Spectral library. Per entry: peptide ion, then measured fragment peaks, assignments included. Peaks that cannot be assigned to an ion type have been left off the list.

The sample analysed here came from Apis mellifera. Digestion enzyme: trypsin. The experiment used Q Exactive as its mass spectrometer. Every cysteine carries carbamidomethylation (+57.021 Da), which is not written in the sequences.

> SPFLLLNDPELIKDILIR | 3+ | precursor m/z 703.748
120.081	394 = Imm-F
157.097	125 = a2+
175.119	125 = y1+
185.093	104 = b2+
199.108	54 = int(PE-CO)
199.181	106 = int(LL-CO)
217.134	86 = int(PF-CO)
227.102	110 = int(PE)
227.174	94 = int(LL)
228.133	20 = int(LN)
230.078	19 = int(ND)
233.165	67 = int(FL-CO)
243.133	21 = int(EL)
245.130	99 = int(PF)
261.160	106 = int(FL)
288.203	21 = y2+
314.148	37 = b3-H2O+
332.160	251 = b3+
340.186	71 = int(PEL)
340.258	19 = int(LLL)
342.128	21 = int(DPE)
343.161	25 = int(LND)
358.212	57 = int(PFL)
374.245	26 = int(FLL)
401.287	24 = y3+
417.253	26 = a4+
445.245	91 = b4+
455.210	20 = int(DPEL)
456.244	25 = int(LLND)
514.372	209 = y4+
558.322	27 = b5+
629.401	145 = y5+
757.494	298 = y6+
833.007	22 = y14++
870.580	172 = y7+
983.672	112 = y8+
1112.686	52 = y9+
1209.754	999 = y10+
1324.773	67 = y11+
1438.814	156 = y12+
1551.909	90 = y13+
Certainty: confident

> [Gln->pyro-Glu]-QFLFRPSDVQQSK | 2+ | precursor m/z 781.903
120.081	169 = Imm-F
129.102	219 = y1-H2O+
130.086	89 = y1-NH3+
147.112	150 = y1+
216.134	41 = y2-H2O+
234.144	182 = y2+
344.193	85 = a3+
345.177	115 = y3-NH3+
362.206	29 = y3+
372.189	57 = b3+
456.218	34 = int(RPSD)
473.233	35 = y4-NH3+
589.326	45 = y5+
675.356	141 = b5+
717.388	67 = y12-H2O++
773.383	51 = prec-NH3++
888.435	68 = y8+
974.474	999 = b8+
1073.541	390 = b9+
1173.592	135 = y10-H2O+
1201.599	485 = b10+
1301.658	67 = a11+
1329.637	64 = b11+
1562.802	790 = prec+
Certainty: confident

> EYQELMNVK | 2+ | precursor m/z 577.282
129.102	490 = y1-H2O+
130.087	251 = y1-NH3+
136.076	999 = Imm-Y
147.113	442 = y1+
246.182	154 = y2+
265.118	584 = a2+
275.102	186 = b2-H2O+
343.197	139 = y3-NH3+
359.174	108 = int(LMN)
360.224	249 = y3+
403.161	283 = b3-H2O+
422.222	101 = y7-H2O++
474.234	99 = y4-NH3+
491.264	411 = y4+
604.351	339 = y5+
715.374	96 = y6-H2O+
733.391	334 = y6+
844.423	232 = y7-NH3+
861.441	251 = y7+
Certainty: confident